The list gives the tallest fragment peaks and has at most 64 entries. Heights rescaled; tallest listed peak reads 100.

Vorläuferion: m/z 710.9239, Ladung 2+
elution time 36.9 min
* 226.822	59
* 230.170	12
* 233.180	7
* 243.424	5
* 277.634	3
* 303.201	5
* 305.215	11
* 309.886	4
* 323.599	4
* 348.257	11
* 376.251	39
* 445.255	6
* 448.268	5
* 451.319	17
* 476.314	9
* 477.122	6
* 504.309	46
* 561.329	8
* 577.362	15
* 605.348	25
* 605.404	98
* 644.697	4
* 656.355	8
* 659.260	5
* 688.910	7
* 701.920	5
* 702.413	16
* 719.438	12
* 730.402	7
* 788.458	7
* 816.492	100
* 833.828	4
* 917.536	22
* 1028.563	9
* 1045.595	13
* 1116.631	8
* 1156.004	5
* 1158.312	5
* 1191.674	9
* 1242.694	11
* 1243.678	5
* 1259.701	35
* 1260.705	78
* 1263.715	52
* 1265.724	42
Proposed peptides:
1. [+304.2071]-AQTPNPGK[+304.2071] [99%]
Formula: C50[13C]14H107N13[15N]4O18 | Monoisotopic mass: 1419.8331 Da | Protein match: Dihydroorotate dehydrogenase (quinone) (pyrD, Q6MPX3) | Position in protein: 81-88 | Organism: Bdellovibrio bacteriovorus | Precursor neutral mass: 1419.833 Da
Ions assigned:
* 226.822	59 "unknown"
* 230.170	12 "unknown"
* 233.180	7 "unknown"
* 243.424	5 "unknown"
* 277.634	3 "unknown"
* 303.201	5 "unknown"
* 305.215	11 "whole tag"
* 309.886	4 "unknown"
* 323.599	4 "unknown"
* 348.257	11 "a1+"
* 376.251	39 "b1+"
* 445.255	6 "unknown"
* 448.268	5 "unknown"
* 451.319	17 "y1+"
* 476.314	9 "a2+"
* 477.122	6 "unknown"
* 504.309	46 "b2+"
* 561.329	8 "unknown"
* 577.362	15 "a3+"
* 605.348	25 "unknown"
* 605.404	98 "unknown"
* 644.697	4 "unknown"
* 656.355	8 "unknown"
* 659.260	5 "unknown"
* 688.910	7 "unknown"
* 701.920	5 "precursor-H2O++"
* 702.413	16 "b4+"
* 719.438	12 "y4+"
* 730.402	7 "unknown"
* 788.458	7 "unknown"
* 816.492	100 "y5+"
* 833.828	4 "unknown"
* 917.536	22 "y6+"
* 1028.563	9 "y7-NH3+"
* 1045.595	13 "y7+"
* 1116.631	8 "unknown"
* 1156.004	5 "unknown"
* 1158.312	5 "unknown"
* 1191.674	9 "unknown"
* 1242.694	11 "unknown"
* 1243.678	5 "unknown"
* 1259.701	35 "unknown"
* 1260.705	78 "unknown"
* 1263.715	52 "unknown"
* 1265.724	42 "unknown"

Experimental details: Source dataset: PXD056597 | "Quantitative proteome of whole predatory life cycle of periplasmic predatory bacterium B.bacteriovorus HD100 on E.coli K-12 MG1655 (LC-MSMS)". Sample origin: Bdellovibrio bacteriovorus HD100. Enzymatic digestion was performed using trypsin. MS used: Orbitrap Fusion Lumos.